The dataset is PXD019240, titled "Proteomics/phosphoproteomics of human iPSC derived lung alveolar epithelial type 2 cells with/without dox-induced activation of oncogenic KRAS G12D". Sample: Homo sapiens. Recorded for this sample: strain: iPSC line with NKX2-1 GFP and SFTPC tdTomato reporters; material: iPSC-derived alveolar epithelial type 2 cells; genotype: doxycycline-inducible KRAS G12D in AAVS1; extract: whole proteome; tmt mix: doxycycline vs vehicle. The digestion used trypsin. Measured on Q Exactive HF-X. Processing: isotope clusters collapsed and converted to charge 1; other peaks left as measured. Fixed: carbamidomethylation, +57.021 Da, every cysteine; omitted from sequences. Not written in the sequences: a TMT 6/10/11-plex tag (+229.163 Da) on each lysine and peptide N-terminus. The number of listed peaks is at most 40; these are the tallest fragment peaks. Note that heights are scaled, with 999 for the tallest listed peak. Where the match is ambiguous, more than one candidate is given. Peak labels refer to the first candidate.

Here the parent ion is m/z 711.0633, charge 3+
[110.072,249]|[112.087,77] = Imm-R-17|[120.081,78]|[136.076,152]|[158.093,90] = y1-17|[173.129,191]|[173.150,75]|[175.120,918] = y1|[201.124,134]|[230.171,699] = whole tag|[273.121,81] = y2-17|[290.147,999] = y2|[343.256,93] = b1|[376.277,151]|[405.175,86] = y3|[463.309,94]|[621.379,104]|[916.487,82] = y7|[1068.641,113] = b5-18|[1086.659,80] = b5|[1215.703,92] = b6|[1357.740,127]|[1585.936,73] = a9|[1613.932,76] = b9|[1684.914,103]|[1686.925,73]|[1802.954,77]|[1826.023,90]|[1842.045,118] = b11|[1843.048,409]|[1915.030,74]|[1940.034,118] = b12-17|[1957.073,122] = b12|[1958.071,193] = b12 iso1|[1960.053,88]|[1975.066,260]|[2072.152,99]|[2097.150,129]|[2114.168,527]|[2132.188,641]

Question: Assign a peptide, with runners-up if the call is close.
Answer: LQEKEELRELN(deam)DR
Confidence: near certain, 99%

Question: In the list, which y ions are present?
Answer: y1, y2, y3 and y7.

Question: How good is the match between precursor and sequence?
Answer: The calculated m/z equals 711.0635; accordingly, the error equals -0.3 ppm.